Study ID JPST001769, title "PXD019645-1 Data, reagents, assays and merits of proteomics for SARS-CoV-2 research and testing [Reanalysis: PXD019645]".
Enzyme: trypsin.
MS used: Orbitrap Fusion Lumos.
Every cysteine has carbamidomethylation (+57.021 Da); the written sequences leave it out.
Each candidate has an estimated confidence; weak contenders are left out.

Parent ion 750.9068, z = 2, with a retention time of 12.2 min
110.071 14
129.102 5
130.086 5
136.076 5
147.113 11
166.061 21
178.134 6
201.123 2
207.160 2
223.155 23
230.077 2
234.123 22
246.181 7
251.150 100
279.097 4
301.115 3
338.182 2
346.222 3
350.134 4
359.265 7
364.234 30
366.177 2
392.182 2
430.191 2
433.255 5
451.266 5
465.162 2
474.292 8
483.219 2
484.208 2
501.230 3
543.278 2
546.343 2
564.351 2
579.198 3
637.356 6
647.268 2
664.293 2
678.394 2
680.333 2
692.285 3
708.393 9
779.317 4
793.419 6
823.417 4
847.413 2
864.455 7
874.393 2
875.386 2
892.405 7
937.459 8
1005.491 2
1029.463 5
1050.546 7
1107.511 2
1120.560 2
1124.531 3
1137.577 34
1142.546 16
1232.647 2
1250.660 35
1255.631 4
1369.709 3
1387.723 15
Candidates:
* LHLSLNDAYDLVK 0.99
Mass error: +0.4 ppm | Share of listed intensity explained: 81% | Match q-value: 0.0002 | Precursor neutral mass: 1499.799 Da | Order taken from the database: none
Assignments: 110.071 = H immonium, 129.102 = y1-18, 130.086 = y1-17, 136.076 = Y immonium, 147.113 = y1, 201.123 = internal-LS, 223.155 = a2, 230.077 = internal-ND, 246.181 = y2, 251.150 = b2, 279.097 = internal-YD, 301.115 = internal-NDA, 338.182 = internal-HLS, 346.222 = b3-18, 350.134 = internal-DAY, 359.265 = y3, 364.234 = b3, 392.182 = internal-YDL, 430.191 = internal-SLND, 433.255 = b4-18, 451.266 = b4, 465.162 = internal-DAYD, 474.292 = y4, 546.343 = b5-18, 564.351 = b5, 637.356 = y5, 678.394 = b6, 708.393 = y6, 793.419 = b7, 823.417 = y7, 864.455 = b8, 937.459 = y8, 1050.546 = y9, 1120.560 = y10-17, 1124.531 = b10-18, 1137.577 = y10, 1142.546 = b10, 1232.647 = y11-18, 1250.660 = y11, 1255.631 = b11, 1369.709 = y12-18, 1387.723 = y12